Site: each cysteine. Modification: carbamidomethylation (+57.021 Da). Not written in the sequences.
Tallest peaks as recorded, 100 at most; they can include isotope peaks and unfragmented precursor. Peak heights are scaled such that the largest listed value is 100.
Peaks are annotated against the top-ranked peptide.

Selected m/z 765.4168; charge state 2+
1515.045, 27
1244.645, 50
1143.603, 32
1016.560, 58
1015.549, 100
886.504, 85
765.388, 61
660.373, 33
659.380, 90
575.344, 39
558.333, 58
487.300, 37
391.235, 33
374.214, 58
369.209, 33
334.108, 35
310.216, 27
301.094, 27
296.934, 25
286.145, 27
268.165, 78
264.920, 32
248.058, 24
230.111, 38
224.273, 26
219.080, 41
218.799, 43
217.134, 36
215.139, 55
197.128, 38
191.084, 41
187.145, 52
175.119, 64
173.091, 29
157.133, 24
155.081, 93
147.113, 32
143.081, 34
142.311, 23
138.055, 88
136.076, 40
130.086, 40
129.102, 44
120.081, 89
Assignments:
mz,ion
155.08,b2-H2O
173.09,b2
175.12,y1
187.15,TI-CO internal
197.13,TI-H2O internal
215.14,TI internal
230.11,TQ internal
268.17,b3-H2O
286.15,y2-NH3
369.21,b4-H2O
374.21,y3
487.30,y4
558.33,y5
659.38,y6
886.50,y8
1015.55,y9
1016.56,y9 M+1
1143.60,y10
1244.65,y11
Proposed peptide: ATITQENLTALAQR
Confidence: 0.99
Mods: none; Mass error: -1.2 ppm; Bonds covered: 10 of 13; Source protein: Coenzyme A biosynthesis bifunctional protein CoaBC (coaBC, B4F0W7); Protein positions: 132-145; Species: Proteus mirabilis

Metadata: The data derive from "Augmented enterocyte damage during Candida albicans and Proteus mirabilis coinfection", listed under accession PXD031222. Organisms in this study: Candida albicans and Proteus mirabilis HI4320. Sample details: strain: HI4320; medium: KBM cell culture medium; treatment: none (unconditioned medium); time: 5 h. The proteins had been digested by trypsin. MS/MS acquired on Q Exactive HF.